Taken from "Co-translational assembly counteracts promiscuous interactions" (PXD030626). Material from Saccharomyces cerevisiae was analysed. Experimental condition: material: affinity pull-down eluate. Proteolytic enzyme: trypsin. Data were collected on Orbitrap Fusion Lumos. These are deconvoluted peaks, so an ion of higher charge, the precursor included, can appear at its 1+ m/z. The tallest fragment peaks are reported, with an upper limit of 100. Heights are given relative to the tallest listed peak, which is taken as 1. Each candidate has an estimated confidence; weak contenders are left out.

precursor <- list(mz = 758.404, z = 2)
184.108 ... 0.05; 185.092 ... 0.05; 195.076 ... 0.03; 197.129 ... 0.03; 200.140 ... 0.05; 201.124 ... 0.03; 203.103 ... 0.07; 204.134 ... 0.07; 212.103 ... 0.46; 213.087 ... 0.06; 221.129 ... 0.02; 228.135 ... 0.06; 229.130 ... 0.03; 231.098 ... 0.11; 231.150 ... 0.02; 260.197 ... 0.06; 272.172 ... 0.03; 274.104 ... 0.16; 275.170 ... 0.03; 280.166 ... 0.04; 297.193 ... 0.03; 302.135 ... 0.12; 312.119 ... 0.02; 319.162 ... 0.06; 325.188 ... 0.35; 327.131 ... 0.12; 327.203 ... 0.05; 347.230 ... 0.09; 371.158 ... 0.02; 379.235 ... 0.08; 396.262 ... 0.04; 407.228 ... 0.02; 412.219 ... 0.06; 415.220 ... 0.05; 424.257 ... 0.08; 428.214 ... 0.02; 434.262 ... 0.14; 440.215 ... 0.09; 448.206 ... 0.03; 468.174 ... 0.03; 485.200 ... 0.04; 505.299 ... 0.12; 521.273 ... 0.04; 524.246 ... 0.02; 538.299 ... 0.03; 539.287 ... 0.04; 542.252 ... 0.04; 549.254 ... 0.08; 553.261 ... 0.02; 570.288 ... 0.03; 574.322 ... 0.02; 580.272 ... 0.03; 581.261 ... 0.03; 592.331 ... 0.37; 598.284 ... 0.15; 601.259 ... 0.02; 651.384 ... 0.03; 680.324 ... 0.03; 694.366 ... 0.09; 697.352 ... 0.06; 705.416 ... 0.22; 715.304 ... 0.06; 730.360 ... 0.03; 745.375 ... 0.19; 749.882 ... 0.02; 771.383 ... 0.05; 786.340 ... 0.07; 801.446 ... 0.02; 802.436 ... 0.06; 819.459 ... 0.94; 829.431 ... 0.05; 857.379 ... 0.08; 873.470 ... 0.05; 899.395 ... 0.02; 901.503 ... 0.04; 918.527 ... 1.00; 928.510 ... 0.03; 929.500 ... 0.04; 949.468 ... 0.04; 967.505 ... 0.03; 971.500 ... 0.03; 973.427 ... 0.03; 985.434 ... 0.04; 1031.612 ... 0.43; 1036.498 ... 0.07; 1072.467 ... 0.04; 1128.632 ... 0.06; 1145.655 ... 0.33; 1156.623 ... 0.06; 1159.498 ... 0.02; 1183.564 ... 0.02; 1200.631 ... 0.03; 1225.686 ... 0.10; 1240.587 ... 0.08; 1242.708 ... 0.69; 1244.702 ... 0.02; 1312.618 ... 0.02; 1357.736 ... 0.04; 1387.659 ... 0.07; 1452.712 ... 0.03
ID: SADPNLVNLSASSLK
Posterior probability: 99%
Backbone bonds with an ion: 12 of 14; Protein match: Protein BCH1 (BCH1, Q05029); Position in protein: 460-474; Organism: Saccharomyces cerevisiae; Neutral mass: 1514.793 Da
Assigned peaks: y2 = 260.197, y3 = 347.230, y4 = 434.262, y5 = 505.299, y6 = 592.331, y7 = 705.416, y8 = 819.459, y9 = 918.527, y10 = 1031.612, y11 = 1145.655, y12 = 1242.708, y13 = 1357.736, b3 = 274.104, b4 = 371.158, b5 = 485.200, b6 = 598.284, b7 = 697.352, y6-H2O = 574.322, y8-H2O = 801.446, y8-NH3 = 802.436, y9-NH3 = 901.503, y11-NH3 = 1128.632, y12-NH3 = 1225.686, b5-NH3 = 468.174, b6-H2O = 580.272, b6-NH3 = 581.261, b7-NH3 = 680.324, a6 = 570.288, internal PN-CO = 184.108, internal DP-CO = 185.092, internal NL-CO = 200.140, internal LS = 201.124, internal PN = 212.103, internal DP = 213.087, internal NL = 228.135, internal PNL = 325.188, internal DPN = 327.131, internal NLV = 327.203, internal PNLV = 424.257, internal DPNL = 440.215, internal PNLVN = 538.299, internal PNLVNL = 651.384